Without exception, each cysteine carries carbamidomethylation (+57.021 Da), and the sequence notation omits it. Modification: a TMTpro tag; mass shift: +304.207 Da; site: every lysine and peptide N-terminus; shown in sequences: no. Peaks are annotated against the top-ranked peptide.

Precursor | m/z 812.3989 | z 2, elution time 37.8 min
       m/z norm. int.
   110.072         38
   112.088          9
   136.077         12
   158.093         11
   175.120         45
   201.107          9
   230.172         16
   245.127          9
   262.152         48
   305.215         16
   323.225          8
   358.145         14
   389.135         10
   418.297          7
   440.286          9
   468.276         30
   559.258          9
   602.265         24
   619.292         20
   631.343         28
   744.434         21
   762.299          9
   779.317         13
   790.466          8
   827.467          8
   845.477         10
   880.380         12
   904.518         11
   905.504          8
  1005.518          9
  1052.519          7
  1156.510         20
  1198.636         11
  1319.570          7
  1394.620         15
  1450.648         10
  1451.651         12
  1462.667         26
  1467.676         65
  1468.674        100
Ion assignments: [(112.088, "Imm-R-NH3"), (136.077, "Imm-Y"), (158.093, "y1-NH3"), (175.120, "y1"), (245.127, "y2-NH3"), (262.152, "y2"), (305.215, "tag ion"), (358.145, "PME internal"), (389.135, "CPM internal"), (440.286, "a1"), (468.276, "b1"), (602.265, "y5-NH3"), (619.292, "y5"), (631.343, "b2"), (744.434, "b3"), (762.299, "y6-NH3"), (779.317, "y6"), (827.467, "b4-H2O"), (845.477, "b4"), (880.380, "y7"), (1005.518, "b5"), (1156.510, "y9")]
Sequence: YYLTCPMESR
Confidence: confident
Not ruled out: none close
Elemental formula: C65[13C]7H111N15[15N]2O21S2
Error: +4.6 ppm
Intensity explained: 51%
Bonds covered: 7 of 9
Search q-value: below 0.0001
From protein: Semaphorin-7A (Sema7a, Q9QUR8)
Organism: Mus musculus

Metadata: The sample originates from Mus musculus. Sample conditions: material: medial prefrontal cortex. The digesting enzyme was trypsin. Acquisition instrument: Orbitrap Fusion Lumos.